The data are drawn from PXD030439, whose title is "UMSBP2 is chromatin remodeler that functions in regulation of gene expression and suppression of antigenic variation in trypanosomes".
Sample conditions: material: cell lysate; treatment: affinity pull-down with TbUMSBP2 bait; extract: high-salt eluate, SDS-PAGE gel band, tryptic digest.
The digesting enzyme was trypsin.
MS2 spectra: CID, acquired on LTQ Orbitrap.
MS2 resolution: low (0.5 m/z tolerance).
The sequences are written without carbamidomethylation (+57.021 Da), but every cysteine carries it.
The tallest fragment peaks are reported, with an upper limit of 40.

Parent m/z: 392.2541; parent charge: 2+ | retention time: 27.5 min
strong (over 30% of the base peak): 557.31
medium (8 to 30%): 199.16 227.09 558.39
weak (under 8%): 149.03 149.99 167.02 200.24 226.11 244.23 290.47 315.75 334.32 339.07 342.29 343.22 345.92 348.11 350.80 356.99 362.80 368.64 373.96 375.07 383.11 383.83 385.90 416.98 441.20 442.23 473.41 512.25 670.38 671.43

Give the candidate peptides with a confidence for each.
LLDVVPK, probability 0.99

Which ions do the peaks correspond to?
ion	m/z
a2	199.16
y2-H2O	226.11
b2 or y2-NH3	227.09
y2	244.23
b3	342.29
y3	343.22
b4	441.20
y4	442.23
y5	557.31
y5 isotope	558.39
y6	670.38

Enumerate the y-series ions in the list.
y2, y3, y4, y5 and y6.

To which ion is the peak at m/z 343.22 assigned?
mz=343.22; ion=y3; description=the last 3 residues (VPK), charge 1+